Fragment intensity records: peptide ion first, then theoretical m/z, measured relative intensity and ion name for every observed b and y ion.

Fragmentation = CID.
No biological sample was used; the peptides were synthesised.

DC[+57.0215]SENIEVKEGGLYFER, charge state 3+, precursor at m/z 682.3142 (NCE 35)
- 276.065,7% "b2"
- 363.097,1% "b3"
- 451.230,6% "y3"
- 485.735,2% "y8²⁺"
- 492.139,1% "b4"
- 549.783,18% "y9²⁺"
- 599.317,6% "y10²⁺"
- 602.761,4% "b10²⁺"
- 606.182,3% "b5"
- 614.293,16% "y4"
- 631.272,4% "b11²⁺"
- 659.783,6% "b12²⁺"
- 663.838,30% "y11²⁺"
- 716.325,7% "b13²⁺"
- 719.266,6% "b6"
- 720.380,9% "y12²⁺"
- 727.377,3% "y5"
- 777.402,18% "y13²⁺"
- 784.399,6% "y6"
- 797.856,2% "b14²⁺"
- 841.420,15% "y7"
- 848.309,2% "b7"
- 871.391,1% "b15²⁺"
- 885.439,100% "y15²⁺"
- 935.912,1% "b16²⁺"
- 947.378,5% "b8"
- 970.463,5% "y8"

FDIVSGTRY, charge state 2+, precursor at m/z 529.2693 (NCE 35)
- 182.081,13% "y1"
- 263.103,16% "b2"
- 338.182,7% "y2"
- 341.680,2% "y6²⁺"
- 376.187,38% "b3"
- 398.222,6% "y7²⁺"
- 439.230,34% "y3"
- 455.735,1% "y8²⁺"
- 475.255,39% "b4"
- 496.251,39% "y4"
- 562.287,15% "b5"
- 583.283,100% "y5"
- 619.309,4% "b6"
- 682.352,57% "y6"
- 720.356,3% "b7"
- 795.436,25% "y7"
- 876.457,28% "b8"
- 910.463,1% "y8"

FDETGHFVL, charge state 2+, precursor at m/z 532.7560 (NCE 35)
- 231.170,8% "y2"
- 263.103,40% "b2"
- 344.140,2% "b6²⁺"
- 378.239,3% "y3"
- 392.145,16% "b3"
- 401.708,6% "y7²⁺"
- 417.674,11% "b7²⁺"
- 459.222,15% "y8²⁺"
- 467.209,100% "b8²⁺"
- 493.193,9% "b4"
- 515.298,15% "y4"
- 550.214,1% "b5"
- 572.319,16% "y5"
- 673.367,24% "y6"
- 687.273,11% "b6"
- 802.409,43% "y7"
- 834.342,15% "b7"
- 917.436,8% "y8"
- 933.410,85% "b8"

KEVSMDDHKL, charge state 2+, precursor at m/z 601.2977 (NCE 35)
- 258.145,5% "b2"
- 260.197,14% "y2"
- 357.213,12% "b3"
- 379.679,2% "y6²⁺"
- 397.256,59% "y3"
- 423.195,3% "y7²⁺"
- 444.245,3% "b4"
- 472.729,1% "y8²⁺"
- 512.283,15% "y4"
- 535.750,100% "b9²⁺"
- 537.250,8% "y9²⁺"
- 575.286,7% "b5"
- 627.310,4% "y5"
- 690.313,17% "b6"
- 758.350,7% "y6"
- 805.340,52% "b7"
- 845.382,21% "y7"
- 942.399,29% "b8"
- 944.451,18% "y8"
- 1070.494,2% "b9"
- 1073.493,14% "y9"

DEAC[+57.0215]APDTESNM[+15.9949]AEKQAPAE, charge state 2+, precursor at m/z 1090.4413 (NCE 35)
- 316.114,18% "b3"
- 387.187,9% "y4"
- 476.145,3% "b4"
- 515.246,2% "y5"
- 547.182,10% "b5"
- 643.341,17% "y6"
- 644.234,4% "b6"
- 759.261,3% "b7"
- 772.384,8% "y7"
- 817.354,23% "y15²⁺"
- 843.421,11% "y8"
- 852.873,18% "y16²⁺"
- 860.309,3% "b8"
- 897.351,4% "b16²⁺"
- 932.870,51% "b17²⁺"
- 968.407,19% "y18²⁺"
- 981.396,6% "b18²⁺"
- 989.352,9% "b9"
- 990.456,8% "y9"
- 1016.915,30% "b19²⁺"
- 1032.928,8% "y19²⁺"
- 1076.384,2% "b10"
- 1104.499,4% "y10"
- 1190.427,2% "b11"
- 1191.531,22% "y11"
- 1320.574,8% "y12"
- 1337.462,5% "b12"
- 1408.499,5% "b13"
- 1421.621,10% "y13"
- 1536.648,2% "y14"
- 1537.542,14% "b14"
- 1633.701,50% "y15"
- 1665.637,5% "b15"
- 1704.738,8% "y16"
- 1793.695,13% "b16"
- 1864.732,100% "b17"

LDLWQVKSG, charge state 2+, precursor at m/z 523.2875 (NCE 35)
- 163.071,22% "y2"
- 229.118,26% "b2"
- 291.166,46% "y3"
- 342.202,22% "b3"
- 352.690,1% "y6²⁺"
- 390.235,36% "y4"
- 409.232,33% "y7²⁺"
- 442.255,15% "b7²⁺"
- 466.745,1% "y8²⁺"
- 485.771,43% "b8²⁺"
- 528.282,13% "b4"
- 656.340,28% "b5"
- 704.373,81% "y6"
- 755.409,100% "b6"
- 817.457,68% "y7"
- 883.504,62% "b7"
- 932.484,11% "y8"

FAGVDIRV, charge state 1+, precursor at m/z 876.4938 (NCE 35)
- 274.187,2% "y2"
- 387.271,100% "y3"
- 490.230,2% "b5"
- 502.298,3% "y4"
- 603.314,2% "b6"
- 658.388,4% "y6"
- 729.425,3% "y7"
- 759.415,21% "b7"

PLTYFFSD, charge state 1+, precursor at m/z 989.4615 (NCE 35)
- 312.192,7% "b3"
- 368.145,2% "y3"
- 475.255,19% "b4"
- 515.214,6% "y4"
- 622.324,54% "b5"
- 678.277,14% "y5"
- 769.392,96% "b6"
- 779.325,11% "y6"
- 856.424,100% "b7"
- 892.409,6% "y7"

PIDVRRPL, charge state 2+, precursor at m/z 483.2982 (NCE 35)
- 211.144,2% "b2"
- 229.155,3% "y2"
- 320.716,100% "y5²⁺"
- 326.171,6% "b3"
- 369.224,12% "b6²⁺"
- 378.230,10% "y6²⁺"
- 385.256,3% "y3"
- 417.751,4% "b7²⁺"
- 425.239,9% "b4"
- 434.772,2% "y7²⁺"
- 581.341,2% "b5"
- 640.425,3% "y5"
- 737.442,2% "b6"
- 755.452,2% "y6"